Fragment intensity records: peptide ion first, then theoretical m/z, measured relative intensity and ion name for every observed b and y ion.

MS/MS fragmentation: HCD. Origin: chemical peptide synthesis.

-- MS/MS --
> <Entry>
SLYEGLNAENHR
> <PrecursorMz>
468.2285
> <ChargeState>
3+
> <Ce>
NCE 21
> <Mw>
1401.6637
Peak m/z	RA	ion
910.449	3	y8
740.343	4	y6
658.323	2	y11++
626.300	2	y5
601.781	100	y10++
555.263	2	y4
520.249	16	y9++
455.728	14	y8++
427.217	1	y7++
426.221	2	y3
370.675	2	y6++
364.187	2	b3
201.123	14	b2

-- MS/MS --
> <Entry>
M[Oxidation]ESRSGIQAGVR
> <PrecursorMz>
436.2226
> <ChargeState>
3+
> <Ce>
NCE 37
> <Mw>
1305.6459
Peak m/z	RA	ion
787.442	19	y8
777.356	8	b7
700.410	12	y7
664.272	21	b6
643.389	5	y6
580.313	20	y11++
530.305	64	y5
517.240	4	b10++
515.791	51	y10++
472.275	6	y9++
402.246	100	y4
394.225	5	y8++
332.640	5	b6++
331.209	55	y3
277.085	2	b2
274.187	7	y2
175.119	70	y1

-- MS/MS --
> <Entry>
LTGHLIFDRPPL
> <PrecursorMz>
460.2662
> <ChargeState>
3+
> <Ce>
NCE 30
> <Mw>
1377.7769
Peak m/z	RA	ion
970.572	37	y8
857.488	67	y7
744.404	100	y6
635.388	6	b6
633.354	54	y11++
624.348	12	b11++
597.336	38	y5
582.830	14	y10++
575.822	4	b10++
554.319	32	y9++
527.296	4	b9++
522.303	34	b5
482.309	17	y4
409.219	52	b4
372.706	3	y6++
326.207	22	y3
261.655	2	b5++
229.155	6	y2
215.139	8	b2
132.102	12	y1

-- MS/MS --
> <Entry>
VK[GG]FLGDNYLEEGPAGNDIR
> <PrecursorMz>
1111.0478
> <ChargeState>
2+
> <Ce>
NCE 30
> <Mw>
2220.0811
Peak m/z	RA	ion
1879.882	29	y17
1732.814	20	y16
1619.730	58	y15
1562.708	12	y14
1447.681	29	y13
1422.690	8	b11
1333.638	19	y12
1293.647	7	b10
1170.575	46	y11
1164.605	10	b9
1061.514	10	y18++
1057.491	67	y10
1051.521	13	b8
940.445	7	y17++
928.448	49	y9
888.457	3	b7
799.406	100	y8
774.414	8	b6
742.384	31	y7
659.388	10	b5
645.331	4	y6
602.366	19	b4
574.294	22	y5
517.273	7	y4
489.282	30	b3
403.230	6	y3
342.214	31	b2
288.203	65	y2
175.119	16	y1

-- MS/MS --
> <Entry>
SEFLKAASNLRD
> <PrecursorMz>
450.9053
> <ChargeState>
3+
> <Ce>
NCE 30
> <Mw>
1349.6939
Peak m/z	RA	ion
987.558	2	y9
874.474	36	y8
746.379	100	y7
675.342	46	y6
632.338	10	y11++
604.305	35	y5
567.817	69	y10++
517.273	17	y4
494.283	24	y9++
437.741	82	y8++
403.230	14	y3
364.150	9	b3
290.146	6	y2
217.082	56	b2
134.045	3	y1

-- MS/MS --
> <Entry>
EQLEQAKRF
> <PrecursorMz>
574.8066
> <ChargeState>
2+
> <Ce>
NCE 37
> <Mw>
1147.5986
Peak m/z	RA	ion
891.505	100	y7
778.421	87	y6
649.378	67	y5
521.319	59	y4
492.267	13	b8++
325.193	15	y5++
322.187	30	y2
258.108	63	b2
166.086	26	y1